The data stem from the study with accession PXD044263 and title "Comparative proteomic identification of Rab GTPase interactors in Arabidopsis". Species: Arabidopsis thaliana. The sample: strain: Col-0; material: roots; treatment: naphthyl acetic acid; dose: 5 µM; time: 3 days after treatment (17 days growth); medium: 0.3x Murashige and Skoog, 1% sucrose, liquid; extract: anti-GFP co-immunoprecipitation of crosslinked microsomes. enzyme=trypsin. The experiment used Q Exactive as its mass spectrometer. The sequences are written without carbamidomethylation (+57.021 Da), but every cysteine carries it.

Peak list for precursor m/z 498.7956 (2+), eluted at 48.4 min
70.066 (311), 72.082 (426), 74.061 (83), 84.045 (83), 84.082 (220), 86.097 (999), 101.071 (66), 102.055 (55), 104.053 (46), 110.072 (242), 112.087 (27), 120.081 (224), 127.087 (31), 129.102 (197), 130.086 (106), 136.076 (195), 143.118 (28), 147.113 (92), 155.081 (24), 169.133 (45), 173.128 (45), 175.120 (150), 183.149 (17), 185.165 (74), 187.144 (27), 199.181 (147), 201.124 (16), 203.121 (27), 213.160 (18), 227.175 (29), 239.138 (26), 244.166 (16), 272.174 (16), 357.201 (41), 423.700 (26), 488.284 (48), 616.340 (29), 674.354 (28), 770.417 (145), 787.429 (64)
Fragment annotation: {"70.07": "imm. P", "84.05": "imm. E-18", "86.10": "imm. L/I", "101.07": "imm. Q", "102.06": "imm. E", "112.09": "imm. R-17", "127.09": "int. GP-28", "155.08": "int. GP", "175.12": "y1", "199.18": "a2", "227.18": "b2", "357.20": "y6^2", "488.28": "y4", "616.34": "y5", "770.42": "y7"}
Best match: LLGPQALER
Est. probability: 0.90
Could also be: ILGPQALER (0.10)
The I/L forms fit the peaks equally well.
Modified residues: none | Molecular formula: C44H77N13O13 | Calculated monoisotopic mass: 995.5764 Da | Precursor error: +0.3 ppm | Intensity explained: 49% | Backbone bonds with an ion: 5 of 8 | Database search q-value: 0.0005 | Neutral mass: 995.577 Da